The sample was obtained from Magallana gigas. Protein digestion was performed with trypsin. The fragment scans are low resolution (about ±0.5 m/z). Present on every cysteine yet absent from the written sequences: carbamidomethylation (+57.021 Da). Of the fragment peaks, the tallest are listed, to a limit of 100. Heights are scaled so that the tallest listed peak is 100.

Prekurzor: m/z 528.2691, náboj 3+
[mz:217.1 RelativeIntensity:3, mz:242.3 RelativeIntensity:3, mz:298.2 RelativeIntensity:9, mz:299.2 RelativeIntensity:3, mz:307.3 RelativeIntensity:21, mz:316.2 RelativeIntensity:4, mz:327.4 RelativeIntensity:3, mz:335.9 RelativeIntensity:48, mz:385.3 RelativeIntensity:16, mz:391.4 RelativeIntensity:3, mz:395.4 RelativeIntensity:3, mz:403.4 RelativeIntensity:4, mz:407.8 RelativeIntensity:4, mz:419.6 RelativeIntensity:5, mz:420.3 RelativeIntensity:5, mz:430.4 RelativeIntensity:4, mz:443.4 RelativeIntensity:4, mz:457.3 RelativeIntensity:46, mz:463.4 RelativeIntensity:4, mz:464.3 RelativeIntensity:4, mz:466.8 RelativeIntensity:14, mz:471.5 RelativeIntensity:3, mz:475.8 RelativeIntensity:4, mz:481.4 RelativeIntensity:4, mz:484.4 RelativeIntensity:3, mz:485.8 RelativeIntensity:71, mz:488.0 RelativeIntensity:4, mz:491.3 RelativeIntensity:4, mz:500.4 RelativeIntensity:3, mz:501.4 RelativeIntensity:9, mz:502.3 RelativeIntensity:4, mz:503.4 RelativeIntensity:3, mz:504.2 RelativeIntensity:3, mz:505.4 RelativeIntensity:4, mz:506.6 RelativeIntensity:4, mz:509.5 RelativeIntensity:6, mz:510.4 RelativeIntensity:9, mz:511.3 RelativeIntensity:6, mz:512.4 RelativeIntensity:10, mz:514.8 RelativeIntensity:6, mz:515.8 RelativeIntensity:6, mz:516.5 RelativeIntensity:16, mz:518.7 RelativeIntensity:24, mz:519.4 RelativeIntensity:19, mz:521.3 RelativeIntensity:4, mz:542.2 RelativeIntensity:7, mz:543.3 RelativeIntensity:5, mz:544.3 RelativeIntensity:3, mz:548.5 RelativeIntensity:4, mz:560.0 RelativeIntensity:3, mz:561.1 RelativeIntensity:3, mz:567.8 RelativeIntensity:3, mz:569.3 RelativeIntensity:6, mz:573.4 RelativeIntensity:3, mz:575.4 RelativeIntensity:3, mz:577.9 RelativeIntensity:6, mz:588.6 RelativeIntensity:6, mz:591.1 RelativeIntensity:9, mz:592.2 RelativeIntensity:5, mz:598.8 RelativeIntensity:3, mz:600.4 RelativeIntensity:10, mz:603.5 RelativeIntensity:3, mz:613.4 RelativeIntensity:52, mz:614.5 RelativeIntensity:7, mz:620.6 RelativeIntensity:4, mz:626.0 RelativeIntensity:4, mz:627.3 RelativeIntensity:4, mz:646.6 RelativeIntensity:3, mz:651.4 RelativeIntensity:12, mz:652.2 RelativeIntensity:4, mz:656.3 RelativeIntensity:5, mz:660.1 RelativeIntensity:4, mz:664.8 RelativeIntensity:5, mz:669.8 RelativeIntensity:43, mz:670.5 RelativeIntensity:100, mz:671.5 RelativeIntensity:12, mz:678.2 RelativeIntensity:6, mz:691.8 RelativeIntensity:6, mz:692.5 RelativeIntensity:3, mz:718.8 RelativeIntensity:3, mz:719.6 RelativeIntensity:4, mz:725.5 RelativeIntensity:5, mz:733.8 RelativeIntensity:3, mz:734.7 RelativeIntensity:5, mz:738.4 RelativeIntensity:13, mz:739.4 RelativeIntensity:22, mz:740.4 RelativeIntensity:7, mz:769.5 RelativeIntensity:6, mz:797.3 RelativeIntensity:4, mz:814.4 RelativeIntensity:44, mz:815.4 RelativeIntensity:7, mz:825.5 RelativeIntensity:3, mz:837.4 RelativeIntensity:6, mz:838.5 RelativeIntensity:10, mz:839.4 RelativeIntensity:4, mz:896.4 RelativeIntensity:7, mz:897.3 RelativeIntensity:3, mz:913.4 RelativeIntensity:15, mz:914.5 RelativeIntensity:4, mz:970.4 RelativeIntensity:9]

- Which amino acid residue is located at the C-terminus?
  Lysine (K).

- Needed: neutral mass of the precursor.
  The expression (m/z − 1.00728) × 3 evaluates to 1581.785 Da.

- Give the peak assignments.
  m/z 516.5: y(4)
m/z 613.4: y(5)
m/z 307.3: y(5)^2
m/z 670.5: y(6)
m/z 335.9: y(6)^2
m/z 769.5: y(7)
m/z 466.8: y(8)^2
m/z 651.4: b(5)
m/z 814.4: b(6)
m/z 913.4: b(7)
m/z 457.3: b(7)^2
m/z 970.4: b(8)
m/z 485.8: b(8)^2
m/z 591.1: b(10)^2
m/z 385.3: y(7)^2 or y(3)-18
m/z 614.5: y(5) isotope
m/z 652.2: b(5) isotope
m/z 671.5: y(6) isotope
m/z 815.4: b(6) isotope
m/z 914.5: b(7) isotope

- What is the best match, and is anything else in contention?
  LNEMYYVGPIQQK
Probability correct: 99%

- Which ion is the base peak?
  m/z 670.5 corresponds to y(6), i.e. the last 6 residues (GPIQQK), charge 1+.

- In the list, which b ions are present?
  b5, b6, b7, b8 and b10.